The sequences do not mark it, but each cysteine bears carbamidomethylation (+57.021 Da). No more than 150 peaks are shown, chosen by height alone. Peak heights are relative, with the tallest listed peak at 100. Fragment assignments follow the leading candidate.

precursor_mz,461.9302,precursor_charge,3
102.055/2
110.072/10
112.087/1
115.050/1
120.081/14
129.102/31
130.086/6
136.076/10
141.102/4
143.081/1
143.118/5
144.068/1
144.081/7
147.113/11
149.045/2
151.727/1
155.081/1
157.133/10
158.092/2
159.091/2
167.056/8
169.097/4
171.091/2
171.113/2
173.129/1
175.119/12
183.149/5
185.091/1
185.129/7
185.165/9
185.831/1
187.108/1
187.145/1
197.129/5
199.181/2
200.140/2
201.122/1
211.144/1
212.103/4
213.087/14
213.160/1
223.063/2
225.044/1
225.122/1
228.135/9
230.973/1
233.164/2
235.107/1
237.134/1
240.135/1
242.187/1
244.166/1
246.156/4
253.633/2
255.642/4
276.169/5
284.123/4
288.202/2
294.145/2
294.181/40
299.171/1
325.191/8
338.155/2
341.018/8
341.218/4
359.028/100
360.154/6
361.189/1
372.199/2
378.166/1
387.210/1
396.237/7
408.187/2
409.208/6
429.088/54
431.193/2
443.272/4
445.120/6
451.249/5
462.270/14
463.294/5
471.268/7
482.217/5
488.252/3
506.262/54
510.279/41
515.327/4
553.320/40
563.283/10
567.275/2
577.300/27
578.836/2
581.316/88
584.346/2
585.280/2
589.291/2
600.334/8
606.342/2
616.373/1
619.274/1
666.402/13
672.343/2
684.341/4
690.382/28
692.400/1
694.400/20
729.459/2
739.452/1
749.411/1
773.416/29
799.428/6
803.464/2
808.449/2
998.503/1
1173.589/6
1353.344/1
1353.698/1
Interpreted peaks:
| m/z | ion |
|---|---|
| 147.113 | y1 |
| 294.181 | y2 |
| 409.208 | y3 |
| 506.262 | y4 |
| 253.633 | y4++ |
| 577.300 | y5 |
| 690.382 | y6 |
| 803.464 | y7 |
| 396.237 | b4 |
| 510.279 | b5 |
| 255.642 | b5++ |
| 581.316 | b6 |
| 694.400 | b7 |
| 129.102 | y1-H2O |
| 130.086 | y1-NH3 |
| 276.169 | y2-H2O |
| 488.252 | y4-H2O |
| 237.134 | b2-NH3 |
| 553.320 | a6 |
| 666.402 | a7 |
| 240.135 | int PAA |
| 284.123 | int APD |
| 299.171 | int NAI |
| 360.154 | int PDF |
| 431.193 | int APDF |
| 112.087 | imm. R-NH3 |
| 120.081 | imm. F |
Proposed sequence: RPAANAIIAPDFK, high
Modified residues: none
Formula: C63H102N18O17
Calculated mass: 1382.7670 Da
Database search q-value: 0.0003
Protein's organism: Sordaria macrospora

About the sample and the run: Species: Sordaria macrospora. Conditions of this sample: material: mycelium; medium: biomalt maize medium (BMM), liquid; time: 3 days growth; extract: anti-TagRFP-T pulldown, in-gel tryptic digest. Protease used: trypsin. Data were collected on Q Exactive HF. Multiply charged fragments may be listed at their singly charged m/z, since the data were charge-deconvoluted.